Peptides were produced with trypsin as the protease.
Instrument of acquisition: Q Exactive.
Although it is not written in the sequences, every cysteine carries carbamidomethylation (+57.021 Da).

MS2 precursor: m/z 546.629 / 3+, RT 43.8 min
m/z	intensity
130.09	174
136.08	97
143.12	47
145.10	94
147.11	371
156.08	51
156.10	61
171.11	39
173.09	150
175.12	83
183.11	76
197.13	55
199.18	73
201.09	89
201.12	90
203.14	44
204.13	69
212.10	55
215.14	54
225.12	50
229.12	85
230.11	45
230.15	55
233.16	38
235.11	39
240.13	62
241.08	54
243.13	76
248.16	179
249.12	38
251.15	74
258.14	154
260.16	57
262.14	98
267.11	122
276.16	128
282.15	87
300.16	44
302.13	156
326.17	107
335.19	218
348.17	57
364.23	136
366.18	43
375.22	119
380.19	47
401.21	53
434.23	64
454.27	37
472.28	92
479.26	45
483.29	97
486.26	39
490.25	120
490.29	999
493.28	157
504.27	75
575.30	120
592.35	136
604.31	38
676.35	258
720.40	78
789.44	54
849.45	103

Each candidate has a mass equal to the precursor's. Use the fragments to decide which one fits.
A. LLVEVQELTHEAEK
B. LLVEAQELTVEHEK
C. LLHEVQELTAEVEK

C (LLHEVQELTAEVEK). How many b and y ions does each candidate match? 2 for A, 2 for B and 12 for C.

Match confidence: 0.99
Peak identities: 130.09 [y1-NH3], 147.11 [y1], 199.18 [a2], 258.14 [y2-H2O], 276.16 [y2], 282.15 [int AEV-H2O], 300.16 [int AEV], 302.13 [int TAE], 348.17 [int HEV-H2O], 364.23 [b3], 366.18 [int HEV], 375.22 [y3], 380.19 [int LHE], 401.21 [int TAEV], 479.26 [int LHEV], 486.26 [y4-H2O], 493.28 [b4], 504.27 [y4], 575.30 [y5], 592.35 [b5], 676.35 [y6], 720.40 [b6], 789.44 [y7], 849.45 [b7]